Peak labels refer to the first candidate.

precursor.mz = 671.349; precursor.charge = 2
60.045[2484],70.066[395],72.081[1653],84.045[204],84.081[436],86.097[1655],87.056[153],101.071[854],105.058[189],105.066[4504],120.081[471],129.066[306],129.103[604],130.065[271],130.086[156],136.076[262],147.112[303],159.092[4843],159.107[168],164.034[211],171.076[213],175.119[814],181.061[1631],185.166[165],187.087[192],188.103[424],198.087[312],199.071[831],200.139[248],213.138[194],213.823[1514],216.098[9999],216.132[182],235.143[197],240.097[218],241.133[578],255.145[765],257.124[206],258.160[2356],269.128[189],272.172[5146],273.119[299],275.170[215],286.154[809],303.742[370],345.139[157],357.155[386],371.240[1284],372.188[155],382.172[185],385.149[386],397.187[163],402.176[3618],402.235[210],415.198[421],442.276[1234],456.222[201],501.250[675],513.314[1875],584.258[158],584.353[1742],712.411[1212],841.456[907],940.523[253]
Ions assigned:
- 216.098: b2+
- 272.172: y2+
- 159.092: immonium W
- 402.176: b3+
- 60.045: a1+
- 258.160: int. WV-CO
- 513.314: y5+
- 584.353: y6+
- 72.081: immonium V
- 371.240: y3+
- 442.276: y4+
- 712.411: y7+
- 841.456: y8+
- 101.071: immonium Q
- 199.071: b2-NH3+
- 175.119: y1+
- 286.154: int. WV
- 255.145: y2-NH3+
- 501.250: b4+
- 188.103: a2+
- 415.198: int. WVE
- 70.066: immonium P
- 385.149: b3-NH3+
- 198.087: b2-H2O+
- 940.523: y9+
- 84.045: immonium E-H2O
- 397.187: int. WVE-H2O
Sequence: SQWVEQAAAVPR
Assignment confidence: near certain, 99%
Alternatives: none in contention
Mods: none
Elemental formula: C59H92N18O18
Calculated monoisotopic mass: 1340.6837 Da
Share of listed intensity explained: 72%
Cleavages seen: 10 of 11
Species: Fructobacillus tropaeoli
Observed mass: 1340.683 Da
Residues whose order the peaks leave open: S1-Q2

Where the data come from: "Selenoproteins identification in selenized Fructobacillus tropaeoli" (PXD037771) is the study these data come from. Derived from Fructobacillus tropaeoli. The sample: strain: CRL 2034; material: cell-free extract; medium: MRSf; time: 24 h growth; extract: size-exclusion chromatography selenium peak fraction, trypsin digest. The protease here was trypsin. These are HCD spectra acquired on Q Exactive HF.